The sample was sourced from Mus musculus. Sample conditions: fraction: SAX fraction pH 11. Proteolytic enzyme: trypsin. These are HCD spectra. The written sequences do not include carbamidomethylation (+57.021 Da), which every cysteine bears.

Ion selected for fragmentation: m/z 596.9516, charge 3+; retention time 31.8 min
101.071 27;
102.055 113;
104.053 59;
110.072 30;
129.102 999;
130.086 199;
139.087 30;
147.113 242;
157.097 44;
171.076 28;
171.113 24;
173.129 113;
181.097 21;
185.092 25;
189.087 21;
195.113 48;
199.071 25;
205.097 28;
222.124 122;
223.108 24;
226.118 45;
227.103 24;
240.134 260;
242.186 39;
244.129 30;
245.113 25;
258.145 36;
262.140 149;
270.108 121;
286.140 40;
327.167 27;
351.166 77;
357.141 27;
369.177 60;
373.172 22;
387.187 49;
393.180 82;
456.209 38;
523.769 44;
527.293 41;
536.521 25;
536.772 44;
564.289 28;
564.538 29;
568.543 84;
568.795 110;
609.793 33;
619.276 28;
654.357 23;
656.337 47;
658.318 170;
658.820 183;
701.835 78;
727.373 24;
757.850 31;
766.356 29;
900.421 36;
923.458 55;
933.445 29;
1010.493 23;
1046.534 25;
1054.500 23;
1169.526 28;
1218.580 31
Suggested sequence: EKESPGDLARSPEMDK
Conf.: high
Not ruled out: n/a
Modified residues: none
Formula: C73H121N21O29S
Error: -1.7 ppm
Explained intensity: 70%
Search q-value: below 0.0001
Order not shown by the fragments: E1-K2, G6-D7, A9-S11, P12-E13
What each peak is: a1 102.055 | imm M 104.053 | y1-H2O 129.102 | y1-NH3 130.086 | y1 147.113 | b3-H2O^2+ 185.092 | PE internal 227.103 | b2-H2O 240.134 | y2-H2O 244.129 | y2-NH3 245.113 | b2 258.145 | y2 262.140 | PGD internal 270.108 | b5^2+ 286.140 | SPGD internal 357.141 | b3-H2O 369.177 | b3 387.187 | y3 393.180 | b4-H2O 456.209 | y9^2+ 523.769 | y11^2+ 609.793 | y5 619.276 | y12^2+ 658.318 | y12^2+ 13C 658.820 | y13^2+ 701.835 | y14-NH3^2+ 757.850 | y14^2+ 766.356 | y8 933.445 | y9 1046.534 | y11 1218.580